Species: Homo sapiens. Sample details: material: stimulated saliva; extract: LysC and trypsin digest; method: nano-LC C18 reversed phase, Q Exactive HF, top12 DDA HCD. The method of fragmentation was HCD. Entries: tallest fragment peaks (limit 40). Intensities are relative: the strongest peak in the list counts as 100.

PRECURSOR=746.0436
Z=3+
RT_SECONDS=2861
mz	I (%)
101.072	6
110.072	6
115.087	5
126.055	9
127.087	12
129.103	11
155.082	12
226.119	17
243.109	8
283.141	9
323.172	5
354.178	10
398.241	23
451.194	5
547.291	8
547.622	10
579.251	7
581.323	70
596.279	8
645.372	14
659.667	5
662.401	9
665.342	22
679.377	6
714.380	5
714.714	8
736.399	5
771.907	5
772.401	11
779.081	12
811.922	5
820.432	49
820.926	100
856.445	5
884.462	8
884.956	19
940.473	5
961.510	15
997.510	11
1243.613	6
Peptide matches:
1) AGNPQGAPPQGGN(deam)KPQGPPSPPGK, probability 60%
2) AGNPQGAPPQ(deam)GGNKPQGPPSPPGK, probability 30%
Source protein: Basic salivary proline-rich protein 2 (PRB2, P02812) | Neutral mass: 2235.109 Da
Marked peaks, assuming the first:
820.926: y17(2+)
398.241: y4
665.342: y21(3+)
884.956: y19(2+)
226.119: internal PQ
961.510: y10
155.082: internal GP
127.087: internal GP-CO
997.510: y21(2+)
772.401: y16(2+)
129.103: y1-H2O
354.178: internal PQGA
283.141: internal PQG
596.279: b7
243.109: b3
579.251: b7-NH3
679.377: y7
101.072: a2
323.172: internal PPQ
451.194: b5-NH3
736.399: y8
856.445: y18(2+)
811.922: y17-H2O(2+)
940.473: y20-NH3(2+)